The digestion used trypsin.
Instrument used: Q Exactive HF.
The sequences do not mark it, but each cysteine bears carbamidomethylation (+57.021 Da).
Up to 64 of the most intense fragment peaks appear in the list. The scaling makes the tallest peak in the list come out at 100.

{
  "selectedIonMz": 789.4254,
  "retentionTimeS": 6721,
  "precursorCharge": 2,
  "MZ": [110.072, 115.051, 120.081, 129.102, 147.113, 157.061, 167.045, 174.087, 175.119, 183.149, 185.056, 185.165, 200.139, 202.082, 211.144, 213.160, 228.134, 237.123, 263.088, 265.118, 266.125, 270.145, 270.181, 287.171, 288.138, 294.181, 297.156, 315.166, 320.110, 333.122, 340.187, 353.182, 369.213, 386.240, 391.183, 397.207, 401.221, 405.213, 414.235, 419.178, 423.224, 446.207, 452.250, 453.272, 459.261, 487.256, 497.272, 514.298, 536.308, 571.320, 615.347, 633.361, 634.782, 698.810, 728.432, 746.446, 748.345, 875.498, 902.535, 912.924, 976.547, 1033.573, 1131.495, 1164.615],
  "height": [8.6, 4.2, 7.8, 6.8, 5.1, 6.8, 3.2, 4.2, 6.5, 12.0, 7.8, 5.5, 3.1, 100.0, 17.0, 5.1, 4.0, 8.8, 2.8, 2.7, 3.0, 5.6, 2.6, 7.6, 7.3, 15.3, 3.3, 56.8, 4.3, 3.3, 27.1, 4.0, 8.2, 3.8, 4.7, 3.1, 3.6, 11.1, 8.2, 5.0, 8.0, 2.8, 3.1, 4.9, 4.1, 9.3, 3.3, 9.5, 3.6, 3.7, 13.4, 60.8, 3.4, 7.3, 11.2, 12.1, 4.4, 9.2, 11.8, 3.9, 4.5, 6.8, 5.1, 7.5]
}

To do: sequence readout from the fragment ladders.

The precursor is at m/z 789.4254, its charge is 2+, and its neutral mass is 1576.836 Da.

y-ion series, C-terminus onward, starting at 19.018 (water plus a proton):
y1 147.113: +128.095 = K
y2 294.181: +147.068 = F
y3 423.224: +129.043 = E
y4 536.308: +113.084 = L/I
y5 633.361: +97.053 = P
y6 746.446: +113.085 = L/I
y(n) 902.535: +156.089 = possibly R, or G + V (order not shown)
y(n) 1033.573: +131.038 = M
y(n) 1164.615: +131.042 = M
The last y ion falls 413.23 short of MH+, which corresponds to a gap, left open

b ions read from the N-terminal end; the starting point is a proton (1.007):
b2 202.082: +201.075 = possibly N + S (order not shown)
b3 315.166: +113.084 = L/I
b4 414.235: +99.069 = V

That gives [201.075 Da]LVMM[156.089 Da]LPLEFK; these steps do not settle the rest. Read L as L or I.

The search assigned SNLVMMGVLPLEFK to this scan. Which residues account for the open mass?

SN weighs 201.075, for the gap of 201.075.
GV weighs 156.090, for the gap of 156.089.
Whole peptide: calculated 1576.836 Da, measured 1576.836.

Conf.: 99%
Peak assignments:
202.082: b2
633.361: y5
315.166: b3
340.187: int PLE
211.144: int LP
294.181: y2
615.347: y5-H2O
746.446: y6
183.149: int LP-CO
902.535: y8
728.432: y6-H2O
405.213: y3-H2O
487.256: int PLEF
414.235: b4
423.224: y3
120.081: immonium F
185.056: b2-NH3
287.171: a3
1164.615: y10
288.138: int MGV
1033.573: y9
129.102: y1-H2O
185.165: int LV-CO
147.113: y1
213.160: int LV
419.178: int VMMG
453.272: int LPLE
320.110: int MMG
174.087: a2
228.134: int NL
386.240: a4
401.221: int MGVL
536.308: y4
297.156: b3-H2O
397.207: b4-NH3
200.139: int NL-CO
263.088: int MM
270.181: int GVL
Apparently also in the isolation window: TYESHGDELVHQVITDLNQTFITPIER, charge 4, m/z 789.65; its peaks: y1 175.119, b2 265.118, y4 514.298, y7 875.498, y8 976.547, b10 1131.495